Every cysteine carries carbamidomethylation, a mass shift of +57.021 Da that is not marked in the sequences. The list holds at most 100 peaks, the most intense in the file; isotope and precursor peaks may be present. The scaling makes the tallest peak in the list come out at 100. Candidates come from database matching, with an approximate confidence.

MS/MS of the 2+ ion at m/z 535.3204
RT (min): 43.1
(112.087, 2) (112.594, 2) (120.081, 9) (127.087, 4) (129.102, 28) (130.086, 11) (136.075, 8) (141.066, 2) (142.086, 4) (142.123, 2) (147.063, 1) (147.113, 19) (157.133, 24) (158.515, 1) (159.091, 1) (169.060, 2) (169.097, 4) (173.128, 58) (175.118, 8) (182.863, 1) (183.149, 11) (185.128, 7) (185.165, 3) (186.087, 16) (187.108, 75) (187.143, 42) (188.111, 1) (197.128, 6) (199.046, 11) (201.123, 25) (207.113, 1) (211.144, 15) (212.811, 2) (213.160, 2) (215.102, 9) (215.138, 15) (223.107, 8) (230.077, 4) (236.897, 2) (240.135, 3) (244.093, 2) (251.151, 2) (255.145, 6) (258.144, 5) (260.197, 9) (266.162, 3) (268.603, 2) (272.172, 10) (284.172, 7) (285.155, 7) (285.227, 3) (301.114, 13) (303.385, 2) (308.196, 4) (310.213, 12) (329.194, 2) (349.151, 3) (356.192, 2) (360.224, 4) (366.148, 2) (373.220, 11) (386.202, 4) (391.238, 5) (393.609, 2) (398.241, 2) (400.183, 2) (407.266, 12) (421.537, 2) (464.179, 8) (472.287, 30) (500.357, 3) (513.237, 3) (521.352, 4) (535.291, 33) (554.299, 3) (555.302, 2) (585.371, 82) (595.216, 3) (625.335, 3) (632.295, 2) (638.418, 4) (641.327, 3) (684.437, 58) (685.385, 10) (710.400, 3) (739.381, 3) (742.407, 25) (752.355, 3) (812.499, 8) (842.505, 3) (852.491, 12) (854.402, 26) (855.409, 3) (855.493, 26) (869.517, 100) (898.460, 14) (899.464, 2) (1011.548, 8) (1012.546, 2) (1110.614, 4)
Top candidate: SLGQVIVTPR
Conf.: firm
Modifications: none | Monoisotopic mass: 1068.6291 Da | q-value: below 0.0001 | Protein's organism: Schistosoma mansoni | Precursor neutral mass: 1068.626 Da | Stretches of unproven order: S1-L2
Identified fragments: y1+ +R (175.12) | y2+ +P (272.17) | y3+ +T (373.22) | y4+ +V (472.29) | y5+ +I (585.37) | y6+ +V (684.44) | y7+ +Q (812.50) | y8+ +G (869.52) | b2+ +SL (201.12) | b3+ +G (258.14) | b4+ +Q (386.20) | y2-NH3+ (255.15) | y3-NH3+ (356.19) | y7-NH3++ (398.24) | y8-NH3+ (852.49) | b3-H2O+ (240.14) | a2+ (173.13) | int(VI-CO) (185.17) | int(GQ) (186.09) | int(VI) (213.16) | int(GQV) (285.16) | Imm-R-NH3 (112.09)
Looks chimeric with: DVDNAYMIK/2 at m/z 534.75, with y1+ (147.11) | b2+ (215.10) | y2+ (260.20) | y3+ (391.24) | y4+ (554.30) | y5+ (625.34) | y6+ (739.38) | y7+ (854.40)

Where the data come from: Origin (species): Schistosoma mansoni. The sample: material: esophageal fragment of adult worm; time: adult, 45 days after mouse infection. Digestion of the proteins employed trypsin. Mass spectrometer used: Q Exactive HF.